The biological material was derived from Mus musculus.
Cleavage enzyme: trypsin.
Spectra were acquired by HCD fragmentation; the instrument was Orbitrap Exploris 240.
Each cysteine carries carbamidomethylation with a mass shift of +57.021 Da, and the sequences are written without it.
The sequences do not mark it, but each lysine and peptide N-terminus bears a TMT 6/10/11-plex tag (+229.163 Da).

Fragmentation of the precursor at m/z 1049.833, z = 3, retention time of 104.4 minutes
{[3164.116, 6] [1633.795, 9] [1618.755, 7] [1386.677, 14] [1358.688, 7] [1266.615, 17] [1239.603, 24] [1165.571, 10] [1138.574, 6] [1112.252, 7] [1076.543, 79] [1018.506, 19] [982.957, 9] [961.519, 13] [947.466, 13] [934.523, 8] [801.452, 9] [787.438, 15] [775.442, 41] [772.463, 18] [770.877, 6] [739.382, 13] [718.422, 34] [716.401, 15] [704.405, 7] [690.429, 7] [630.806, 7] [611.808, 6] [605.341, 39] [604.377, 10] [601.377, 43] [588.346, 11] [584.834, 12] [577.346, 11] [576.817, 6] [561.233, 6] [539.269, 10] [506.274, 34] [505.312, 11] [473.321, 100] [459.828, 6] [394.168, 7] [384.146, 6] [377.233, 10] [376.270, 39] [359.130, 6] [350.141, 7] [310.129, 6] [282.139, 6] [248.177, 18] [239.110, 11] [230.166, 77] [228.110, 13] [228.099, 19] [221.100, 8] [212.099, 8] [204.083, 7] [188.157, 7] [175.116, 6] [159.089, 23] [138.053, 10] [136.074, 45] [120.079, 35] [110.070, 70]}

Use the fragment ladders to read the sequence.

The 3+ precursor at m/z 1049.833 corresponds to a neutral mass of 3146.477 Da.

The y series is read from the C-terminus and starts from water plus a proton (19.018):
y1 376.270: +357.252 = K(+229.16)
y2 473.321: +97.051 = P
y? 601.377: +128.056 = a gap consistent with Q, or A + G
y? 716.401: +115.024 = D
y? 787.438: +71.037 = A
y? 947.466: +160.028 = C(+57.02)
y? 1018.506: +71.040 = A
y? 1165.571: +147.065 = F
y? 1266.615: +101.044 = T
Gap from the last y ion to MH+: 1880.87 = a stretch that the mass alone does not identify

Start at 1.007 (a proton) and follow the b series from the N-terminus:
b1 377.233: +376.226 = F with the terminal +229.16
b2 506.274: +129.041 = E
b3 605.341: +99.067 = V
b4 718.422: +113.081 = L/I
b5 775.442: +57.020 = G
b6 961.519: +186.077 = W
b7 1076.543: +115.024 = D
b8 1239.603: +163.060 = Y
b9 1386.677: +147.074 = F

The complement of y 1266.615 lies 495.20 from b 1386.677: a stretch that the mass alone does not identify

Sequence with mass gaps: FEVLGWDYF[gap 495.20]TFACAD[gap 128.056]PK. Any L could be I.

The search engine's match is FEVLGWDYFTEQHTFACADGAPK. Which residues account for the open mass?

495.20: TEQH, 495.208 by calculation
128.056: GA, 128.059 by calculation
Its calculated mass is 3146.521 Da, and the precursor gives 3146.477.

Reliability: 99%
Assigned peaks:
| m/z | ion |
|---|---|
| 110.07 | imm. H |
| 120.08 | imm. F |
| 136.07 | imm. Y |
| 159.09 | imm. W |
| 221.10 | HT-H2O internal |
| 230.17 | whole tag |
| 239.11 | HT internal |
| 359.13 | GWD internal |
| 376.27 | y1+ |
| 377.23 | b1+ |
| 473.32 | y2+ |
| 506.27 | b2+ |
| 577.35 | a3+ |
| 601.38 | y4+ |
| 605.34 | b3+ |
| 690.43 | a4+ |
| 716.40 | y5+ |
| 718.42 | b4+ |
| 775.44 | b5+ |
| 787.44 | y6+ |
| 947.47 | y7+ |
| 961.52 | b6+ |
| 982.96 | b14-H2O++ |
| 1018.51 | y8+ |
| 1076.54 | b7+ |
| 1165.57 | y9+ |
| 1239.60 | b8+ |
| 1266.62 | y10+ |
| 1386.68 | b9+ |